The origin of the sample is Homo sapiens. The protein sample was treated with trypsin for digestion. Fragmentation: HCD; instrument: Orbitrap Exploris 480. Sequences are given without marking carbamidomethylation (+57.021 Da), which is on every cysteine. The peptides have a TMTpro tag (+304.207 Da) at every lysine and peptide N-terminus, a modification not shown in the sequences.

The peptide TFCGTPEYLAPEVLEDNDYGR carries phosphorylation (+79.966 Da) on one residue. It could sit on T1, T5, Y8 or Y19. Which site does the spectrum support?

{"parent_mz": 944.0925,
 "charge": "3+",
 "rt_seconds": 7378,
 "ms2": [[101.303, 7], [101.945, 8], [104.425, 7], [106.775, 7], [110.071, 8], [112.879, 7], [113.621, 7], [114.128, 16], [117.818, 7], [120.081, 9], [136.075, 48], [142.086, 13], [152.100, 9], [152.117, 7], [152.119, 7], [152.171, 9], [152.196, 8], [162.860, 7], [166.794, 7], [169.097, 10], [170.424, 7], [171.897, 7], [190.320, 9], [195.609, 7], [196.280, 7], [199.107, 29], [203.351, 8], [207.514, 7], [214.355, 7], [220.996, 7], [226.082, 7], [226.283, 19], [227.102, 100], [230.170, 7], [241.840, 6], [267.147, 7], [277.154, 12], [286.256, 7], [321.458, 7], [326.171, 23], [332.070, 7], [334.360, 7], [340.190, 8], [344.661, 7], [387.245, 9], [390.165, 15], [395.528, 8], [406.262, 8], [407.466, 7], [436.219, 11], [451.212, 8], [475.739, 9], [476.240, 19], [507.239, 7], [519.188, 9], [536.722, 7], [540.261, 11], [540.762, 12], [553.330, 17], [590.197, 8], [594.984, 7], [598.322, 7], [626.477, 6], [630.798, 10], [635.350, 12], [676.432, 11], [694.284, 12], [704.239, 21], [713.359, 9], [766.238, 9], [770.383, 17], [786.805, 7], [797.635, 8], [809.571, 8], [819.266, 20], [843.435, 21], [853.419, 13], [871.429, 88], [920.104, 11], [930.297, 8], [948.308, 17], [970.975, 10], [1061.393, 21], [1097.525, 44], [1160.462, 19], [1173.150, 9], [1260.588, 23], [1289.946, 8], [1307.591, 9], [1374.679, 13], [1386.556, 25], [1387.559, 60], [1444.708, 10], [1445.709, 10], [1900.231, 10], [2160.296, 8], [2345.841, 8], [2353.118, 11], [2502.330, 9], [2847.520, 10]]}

The position is Y19, as in TFCGTPEYLAPEVLEDNDY[Phospho]GR. Modification at Y19 explains y8+ at 1061.393, b8+ at 1260.588 and y11+ at 1386.556; modification at Y8 does not. The ions b5+ at 871.429, b7+ at 1097.525 and y11+ at 1386.556 fit Y19 and not T5. For b5+ at 871.429, b7+ at 1097.525 and y11+ at 1386.556, Y19 gives a match and placement on T1 gives none.

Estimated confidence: 99%
Annotation:
b5+: 871.429
imm(Y): 136.075
b7+: 1097.525
y11+: 1386.556
int PEV: 326.171
b8+: 1260.588
a5+: 843.435
y8+: 1061.393
y5+: 704.239
y6+: 819.266
y9+: 1160.462
b4+: 770.383
b2+: 553.330
y7+: 948.308
int PEY: 390.165
b5-H2O+: 853.419
b10+ 13C: 1445.709
b10+: 1444.708
imm(F): 120.081
b3+: 713.359
b1+: 406.262
y7-H2O+: 930.297
y4+: 590.197